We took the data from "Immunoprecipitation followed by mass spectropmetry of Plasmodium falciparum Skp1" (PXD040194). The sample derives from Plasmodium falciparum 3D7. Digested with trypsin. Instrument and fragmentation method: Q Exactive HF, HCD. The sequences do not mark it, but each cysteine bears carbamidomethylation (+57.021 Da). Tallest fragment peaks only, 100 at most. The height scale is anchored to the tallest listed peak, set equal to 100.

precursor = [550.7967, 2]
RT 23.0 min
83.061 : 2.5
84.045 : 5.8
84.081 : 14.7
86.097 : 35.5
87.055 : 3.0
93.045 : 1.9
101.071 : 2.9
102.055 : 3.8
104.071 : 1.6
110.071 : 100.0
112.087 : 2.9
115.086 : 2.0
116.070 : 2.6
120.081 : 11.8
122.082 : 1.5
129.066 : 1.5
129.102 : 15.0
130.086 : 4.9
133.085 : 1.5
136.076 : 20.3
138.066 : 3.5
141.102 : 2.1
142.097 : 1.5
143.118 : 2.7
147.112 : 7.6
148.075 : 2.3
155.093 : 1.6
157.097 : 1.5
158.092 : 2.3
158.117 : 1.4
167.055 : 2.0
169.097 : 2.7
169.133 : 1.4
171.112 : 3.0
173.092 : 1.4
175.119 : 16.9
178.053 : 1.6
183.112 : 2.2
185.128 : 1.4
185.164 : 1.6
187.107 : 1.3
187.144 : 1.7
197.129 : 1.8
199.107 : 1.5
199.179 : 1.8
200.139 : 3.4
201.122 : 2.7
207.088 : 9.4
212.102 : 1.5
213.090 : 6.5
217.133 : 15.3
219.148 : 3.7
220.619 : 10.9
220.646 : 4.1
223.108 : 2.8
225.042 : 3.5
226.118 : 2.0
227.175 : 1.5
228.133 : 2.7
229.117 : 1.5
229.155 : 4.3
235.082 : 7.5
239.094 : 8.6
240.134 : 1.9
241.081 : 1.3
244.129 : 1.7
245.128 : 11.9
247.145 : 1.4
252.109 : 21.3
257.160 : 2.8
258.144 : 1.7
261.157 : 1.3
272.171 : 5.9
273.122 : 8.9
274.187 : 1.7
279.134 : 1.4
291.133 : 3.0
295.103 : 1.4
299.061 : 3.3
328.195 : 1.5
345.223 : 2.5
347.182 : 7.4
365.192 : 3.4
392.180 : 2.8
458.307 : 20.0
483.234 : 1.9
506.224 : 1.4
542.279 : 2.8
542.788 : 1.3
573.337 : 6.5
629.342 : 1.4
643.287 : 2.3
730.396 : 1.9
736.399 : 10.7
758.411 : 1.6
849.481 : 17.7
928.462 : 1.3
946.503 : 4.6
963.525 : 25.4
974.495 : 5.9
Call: HNLYDLAVR - 0.99
Theoretical neutral mass: 1099.5774 Da
Error: +1.3 ppm
Bond coverage: 8 of 8
Order not fixed by the main ion series: none
Peaks accounted for: 86.097 = immonium L/I | 87.055 = immonium N | 110.071 = immonium H | 112.087 = immonium R-NH3 | 136.076 = immonium Y | 143.118 = int AV-CO | 158.092 = y1-NH3+ | 171.112 = int AV | 175.119 = y1+ | 185.128 = int LA | 200.139 = int NL-CO | 201.122 = int DL-CO | 228.133 = int NL | 229.117 = int DL | 235.082 = b2-NH3+ | 252.109 = b2+ | 257.160 = y2-NH3+ | 274.187 = y2+ | 328.195 = y3-NH3+ | 345.223 = y3+ | 347.182 = b3-H2O+ | 365.192 = b3+ | 392.180 = int LYD | 458.307 = y4+ | 506.224 = int NLYD | 542.279 = p-NH3++ | 573.337 = y5+ | 643.287 = b5+ | 736.399 = y6+ | 849.481 = y7+ | 946.503 = y8-NH3+ | 963.525 = y8+